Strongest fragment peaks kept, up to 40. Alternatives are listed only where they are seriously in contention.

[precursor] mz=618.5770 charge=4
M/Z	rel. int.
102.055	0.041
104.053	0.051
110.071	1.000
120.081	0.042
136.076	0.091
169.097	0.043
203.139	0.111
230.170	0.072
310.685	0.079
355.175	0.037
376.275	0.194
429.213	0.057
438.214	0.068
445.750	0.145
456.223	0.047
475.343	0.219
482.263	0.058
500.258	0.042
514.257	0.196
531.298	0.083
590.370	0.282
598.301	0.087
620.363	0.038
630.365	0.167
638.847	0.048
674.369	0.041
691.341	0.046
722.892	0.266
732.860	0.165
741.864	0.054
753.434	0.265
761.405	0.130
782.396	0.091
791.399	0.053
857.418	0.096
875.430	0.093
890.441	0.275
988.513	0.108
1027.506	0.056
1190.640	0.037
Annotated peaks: [(376.28, "y(1)"), (475.34, "y(2)"), (590.37, "y(3)"), (753.43, "y(4)"), (445.75, "y(5) 2+"), (638.85, "y(8) 2+"), (674.37, "y(9) 2+"), (722.89, "y(10) 2+"), (482.26, "y(10) 3+"), (531.30, "b(3)"), (630.37, "b(4)"), (761.41, "b(5)"), (890.44, "b(6)"), (1027.51, "b(7)"), (514.26, "b(7) 2+"), (598.30, "b(9) 2+"), (691.34, "b(10) 2+"), (741.86, "b(11) 2+"), (791.40, "b(12) 2+"), (732.86, "b(11)-H2O 2+"), (782.40, "b(12)-H2O 2+"), (169.10, "internal PA"), (355.18, "internal PAW"), (456.22, "internal PAWT"), (102.06, "E immonium"), (104.05, "M immonium"), (110.07, "H immonium"), (136.08, "Y immonium"), (230.17, "whole tag")]
Interpretation: [+229.1629]-EATVMEHPAWTVHYDVK[+229.1629] (confidence 0.99)
Chemical formula: C107[13C]8H173N25[15N]2O31S | Monoisotopic mass: 2470.2721 Da | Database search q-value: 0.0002 | Organism: Oceanidesulfovibrio marinus | Order not shown by the fragments: E1-T3

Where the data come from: The sample originates from Oceanidesulfovibrio marinus. Conditions of this sample: run type: fraction series; strain: CS1; material: cells. Proteins were digested with trypsin. Fragment spectra were generated by HCD and measured on Q Exactive Plus.